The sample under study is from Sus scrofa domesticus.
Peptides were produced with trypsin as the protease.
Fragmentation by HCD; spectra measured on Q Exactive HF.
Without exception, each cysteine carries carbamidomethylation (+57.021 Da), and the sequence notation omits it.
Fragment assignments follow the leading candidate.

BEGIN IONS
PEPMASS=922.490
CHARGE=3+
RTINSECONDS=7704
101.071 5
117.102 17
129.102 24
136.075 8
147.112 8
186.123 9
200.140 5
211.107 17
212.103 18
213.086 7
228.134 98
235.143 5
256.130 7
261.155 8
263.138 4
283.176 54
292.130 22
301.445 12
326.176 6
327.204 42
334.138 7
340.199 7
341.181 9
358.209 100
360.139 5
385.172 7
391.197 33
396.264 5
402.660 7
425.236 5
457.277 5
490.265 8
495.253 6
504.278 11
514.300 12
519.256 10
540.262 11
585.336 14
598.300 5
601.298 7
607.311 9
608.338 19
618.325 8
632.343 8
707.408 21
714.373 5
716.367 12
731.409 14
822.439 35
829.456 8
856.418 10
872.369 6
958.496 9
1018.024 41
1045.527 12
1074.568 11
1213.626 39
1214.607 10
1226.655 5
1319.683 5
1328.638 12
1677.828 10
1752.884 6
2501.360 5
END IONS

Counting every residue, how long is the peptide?
26 residues.

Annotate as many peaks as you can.
147.112  y1
261.155  y2
358.209  y3
457.277  y4
514.300  y5
585.336  y6
716.367  y7
829.456  y8
958.496  y9
1045.527  y10
1213.626  y12
607.311  y12^2
1328.638  y13
714.373  y14^2
1752.884  y17
1018.024  y20^2
1074.568  y21^2
228.134  b2
327.204  b3
490.265  b4
618.325  b5
731.409  b6
129.102  y1-18
340.199  y3-18
341.181  y3-17
598.300  y12-18^2
211.107  b2-17
601.298  b5-17
200.140  a2
186.123  int. GK
212.103  int. PN
213.086  int. PD
235.143  int. VY-28
256.130  int. PAS
263.138  int. VY
283.176  int. PGK
292.130  int. YQ
385.172  int. PASE
391.197  int. QVY
425.236  int. PDIV
495.253  int. PGKPD
504.278  int. VYQI
519.256  int. QVYQ
540.262  int. PDIVD
608.338  int. PGKPDI
101.071  imm. Q
136.075  imm. Y

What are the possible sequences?
* VQVYQIPGKPDIVDPASELMAGVPNK | near certain, 99%

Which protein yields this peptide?
Advanced glycosylation end product-specific receptor (AGER, F6PXJ4), residues 197 to 222; the same sequence is also encoded elsewhere (other genes: 5).

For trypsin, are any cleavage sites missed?
No missed cleavages.

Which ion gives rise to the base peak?
m/z 358.209 represents y3, namely the last 3 residues (PNK), charge 1+.

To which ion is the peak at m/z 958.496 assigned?
m/z 958.496 is assigned as y9, that is, the last 9 residues (ELMAGVPNK), charge 1+.